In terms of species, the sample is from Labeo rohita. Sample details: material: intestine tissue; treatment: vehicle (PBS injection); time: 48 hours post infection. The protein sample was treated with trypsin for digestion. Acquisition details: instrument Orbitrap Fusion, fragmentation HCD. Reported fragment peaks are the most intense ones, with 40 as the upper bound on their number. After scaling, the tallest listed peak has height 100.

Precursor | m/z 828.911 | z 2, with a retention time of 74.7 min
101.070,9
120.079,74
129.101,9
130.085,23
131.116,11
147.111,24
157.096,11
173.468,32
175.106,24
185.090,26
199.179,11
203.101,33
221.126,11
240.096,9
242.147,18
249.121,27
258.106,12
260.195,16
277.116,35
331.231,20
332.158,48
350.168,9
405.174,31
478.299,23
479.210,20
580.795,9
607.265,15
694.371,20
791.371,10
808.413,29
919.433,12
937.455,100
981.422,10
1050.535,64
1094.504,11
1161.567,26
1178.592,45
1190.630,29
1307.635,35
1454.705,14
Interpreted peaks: y8 937.455, Imm-F 120.079, y9 1050.535, b3-18 332.158, y10 1178.592, y11 1307.635, FE internal 277.116, b2 203.101, FEQ internal 405.174, y7 808.413, TF internal 249.121, b2-18 185.090, y10-17 1161.567, a2 175.106, y1 147.111, y4 478.299, y1-17 130.085, y6 694.371, b4 479.210, y3 331.231, QI internal 242.147, y2 260.195, b5 607.265, y12 1454.705, EQ internal 258.106, TF-28 internal 221.126, b3 350.168, y10-18^2 580.795, Imm-Q 101.070, EQ-18 internal 240.096, y1-18 129.101
Plausible peptides:
1. TTFEQIENSEFAIK - 0.99
Mods: none
Calculated mass: 1655.8043 Da
Intensity explained: 86%
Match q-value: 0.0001